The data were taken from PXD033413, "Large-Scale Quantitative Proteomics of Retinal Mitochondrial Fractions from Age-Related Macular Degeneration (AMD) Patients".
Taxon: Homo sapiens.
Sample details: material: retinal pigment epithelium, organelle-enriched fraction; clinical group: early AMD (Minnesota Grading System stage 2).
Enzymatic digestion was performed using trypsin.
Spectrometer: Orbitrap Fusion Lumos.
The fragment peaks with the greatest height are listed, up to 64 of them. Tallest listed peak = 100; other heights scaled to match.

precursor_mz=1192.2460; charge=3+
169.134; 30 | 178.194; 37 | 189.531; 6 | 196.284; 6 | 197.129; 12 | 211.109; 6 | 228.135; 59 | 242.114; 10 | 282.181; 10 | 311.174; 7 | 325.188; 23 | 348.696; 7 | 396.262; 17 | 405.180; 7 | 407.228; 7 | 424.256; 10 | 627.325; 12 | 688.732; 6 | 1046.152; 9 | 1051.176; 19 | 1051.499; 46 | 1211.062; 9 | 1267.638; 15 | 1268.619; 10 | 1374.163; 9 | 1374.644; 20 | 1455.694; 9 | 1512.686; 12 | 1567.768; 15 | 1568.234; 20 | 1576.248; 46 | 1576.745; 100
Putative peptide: LNPVPGSYPTQSC(+71.04)HPHLSPSHPVSQTQHASGQK (prob. 0.30)
Neutral mass: 3573.716 Da
Fragment matches: 211.109 b2-NH3; 228.135 b2; 242.114 int. PGS; 311.174 int. NPV; 325.188 b3; 396.262 a4; 405.180 int. PGSY; 407.228 b4-NH3; 424.256 b4; 627.325 y6; 1267.638 y12; 1374.163 y25^2; 1455.694 y26^2; 1576.248 y29^2; 1576.745 y29^2 isotope